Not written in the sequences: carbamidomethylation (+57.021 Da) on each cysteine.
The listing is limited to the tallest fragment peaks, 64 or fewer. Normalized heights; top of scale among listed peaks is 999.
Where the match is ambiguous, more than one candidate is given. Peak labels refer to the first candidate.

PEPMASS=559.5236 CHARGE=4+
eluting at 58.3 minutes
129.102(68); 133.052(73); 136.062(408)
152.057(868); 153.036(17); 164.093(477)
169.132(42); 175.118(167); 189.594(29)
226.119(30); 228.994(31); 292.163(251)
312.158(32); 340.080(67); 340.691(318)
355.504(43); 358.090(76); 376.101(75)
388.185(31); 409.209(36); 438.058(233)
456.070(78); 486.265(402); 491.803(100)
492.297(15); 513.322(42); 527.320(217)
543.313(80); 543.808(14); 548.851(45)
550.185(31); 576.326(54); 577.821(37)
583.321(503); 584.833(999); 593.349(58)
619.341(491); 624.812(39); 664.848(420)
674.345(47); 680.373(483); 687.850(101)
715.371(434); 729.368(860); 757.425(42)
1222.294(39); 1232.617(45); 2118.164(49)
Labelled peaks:
175.118  y1
292.163  y5^2
312.158  internal-PVD
340.691  y6^2
409.209  internal-PPVD
486.265  y4
491.803  b9-H3PO4^2
527.320  b10-H3PO4^2
583.321  y5
584.833  b11-H3PO4^2
624.812  b11-H2O^2
664.848  b12-H3PO4^2
680.373  y6
729.368  b13-H3PO4^2
Putative peptide: T[Phospho]PPRRPVPVADCEPPPVDR (0.90)
Mods: phosphorylation on T1 | Theoretical neutral mass: 2234.0667 Da | Mass error: -0.6 ppm | Bonds covered: 4 of 18 | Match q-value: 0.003 | Measured neutral mass: 2234.065 Da

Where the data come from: Material from Homo sapiens was analysed. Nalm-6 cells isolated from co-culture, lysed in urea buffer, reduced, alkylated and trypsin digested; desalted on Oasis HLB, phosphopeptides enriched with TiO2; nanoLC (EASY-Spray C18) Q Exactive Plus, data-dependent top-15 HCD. The digestion used trypsin.